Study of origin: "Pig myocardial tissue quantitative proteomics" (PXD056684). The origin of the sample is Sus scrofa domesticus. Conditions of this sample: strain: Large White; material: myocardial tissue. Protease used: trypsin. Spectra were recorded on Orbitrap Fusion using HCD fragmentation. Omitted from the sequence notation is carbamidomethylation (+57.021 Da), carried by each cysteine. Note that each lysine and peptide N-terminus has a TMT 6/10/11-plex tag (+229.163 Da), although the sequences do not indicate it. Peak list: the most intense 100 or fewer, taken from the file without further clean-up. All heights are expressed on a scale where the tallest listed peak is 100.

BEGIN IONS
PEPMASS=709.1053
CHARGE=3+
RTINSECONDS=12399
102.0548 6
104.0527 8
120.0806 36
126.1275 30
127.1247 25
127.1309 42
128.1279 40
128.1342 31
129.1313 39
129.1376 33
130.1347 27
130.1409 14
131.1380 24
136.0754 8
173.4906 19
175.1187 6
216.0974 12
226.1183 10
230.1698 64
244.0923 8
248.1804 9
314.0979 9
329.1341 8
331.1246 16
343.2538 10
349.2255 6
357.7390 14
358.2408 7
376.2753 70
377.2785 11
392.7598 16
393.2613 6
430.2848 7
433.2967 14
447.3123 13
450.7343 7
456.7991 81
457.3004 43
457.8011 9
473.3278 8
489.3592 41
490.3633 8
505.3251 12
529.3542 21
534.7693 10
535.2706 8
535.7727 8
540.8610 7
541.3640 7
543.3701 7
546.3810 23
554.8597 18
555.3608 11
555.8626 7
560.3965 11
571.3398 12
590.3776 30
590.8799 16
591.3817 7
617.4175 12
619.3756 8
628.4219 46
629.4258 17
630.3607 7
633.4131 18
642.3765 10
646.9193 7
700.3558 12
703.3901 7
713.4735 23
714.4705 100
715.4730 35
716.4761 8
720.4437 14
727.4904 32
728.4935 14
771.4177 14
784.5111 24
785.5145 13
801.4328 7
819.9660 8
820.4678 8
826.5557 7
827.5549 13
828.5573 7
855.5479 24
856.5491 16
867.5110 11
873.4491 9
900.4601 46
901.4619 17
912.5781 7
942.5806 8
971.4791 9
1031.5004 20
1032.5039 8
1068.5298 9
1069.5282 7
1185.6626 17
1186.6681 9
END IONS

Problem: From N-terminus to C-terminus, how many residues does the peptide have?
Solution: 16 residues in total.

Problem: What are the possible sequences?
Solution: {"VTVVVGASQDIIPQLK": "99%"}

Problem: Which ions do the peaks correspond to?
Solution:
- 126.1275: reporter ion
- 127.1247: reporter ion
- 127.1309: reporter ion
- 128.1279: reporter ion
- 128.1342: reporter ion
- 129.1313: reporter ion
- 129.1376: reporter ion
- 130.1347: reporter ion
- 130.1409: reporter ion
- 131.1380: reporter ion
- 216.0974: int(GAS)
- 230.1698: cleaved tag
- 331.1246: int(SQD)
- 349.2255: y4-NH3²⁺
- 357.7390: y4²⁺
- 358.2408: y4²⁺ M+1
- 376.2753: y1
- 377.2785: y1 M+1
- 430.2848: b2
- 489.3592: y2
- 490.3633: y2 M+1
- 529.3542: b3
- 617.4175: y3
- 628.4219: b4
- 629.4258: b4 M+1
- 714.4705: y4
- 715.4730: y4 M+1
- 716.4761: y4 M+2
- 727.4904: b5
- 728.4935: b5 M+1
- 784.5111: b6
- 785.5145: b6 M+1
- 827.5549: y5
- 828.5573: y5 M+1
- 855.5479: b7
- 856.5491: b7 M+1
- 942.5806: b8
- 1185.6626: b10
- 1186.6681: b10 M+1

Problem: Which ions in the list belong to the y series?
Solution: y1, y2, y3, y4 and y5.

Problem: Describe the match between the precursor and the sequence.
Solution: m/z calculated: 709.1047. Resulting error: +0.8 ppm.

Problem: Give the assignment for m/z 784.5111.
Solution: m/z 784.5111: b6, the first 6 residues (VTVVVG), charge 1+.

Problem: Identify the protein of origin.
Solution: Catechol O-methyltransferase (COMT, Q99028), residues 77 to 92 (other genes whose proteins hold it: 6).